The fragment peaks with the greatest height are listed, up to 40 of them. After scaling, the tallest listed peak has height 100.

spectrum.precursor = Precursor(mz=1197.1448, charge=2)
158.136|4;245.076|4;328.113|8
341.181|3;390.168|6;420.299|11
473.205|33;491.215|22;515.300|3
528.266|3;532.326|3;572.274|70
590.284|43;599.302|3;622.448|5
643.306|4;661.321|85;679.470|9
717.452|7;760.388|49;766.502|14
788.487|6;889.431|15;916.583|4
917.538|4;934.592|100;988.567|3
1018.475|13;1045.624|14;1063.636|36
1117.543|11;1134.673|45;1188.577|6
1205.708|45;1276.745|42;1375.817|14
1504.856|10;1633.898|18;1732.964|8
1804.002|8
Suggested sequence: not identified
Precursor neutral mass: 2392.275 Da

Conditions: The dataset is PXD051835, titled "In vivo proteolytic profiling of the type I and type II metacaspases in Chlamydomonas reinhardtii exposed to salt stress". The sample was taken from Chlamydomonas reinhardtii. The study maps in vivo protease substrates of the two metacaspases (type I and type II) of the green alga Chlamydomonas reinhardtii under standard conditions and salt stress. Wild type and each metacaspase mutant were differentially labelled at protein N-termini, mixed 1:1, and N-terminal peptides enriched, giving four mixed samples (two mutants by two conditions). enzyme=trypsin. The spectra were recorded on Q Exactive HF.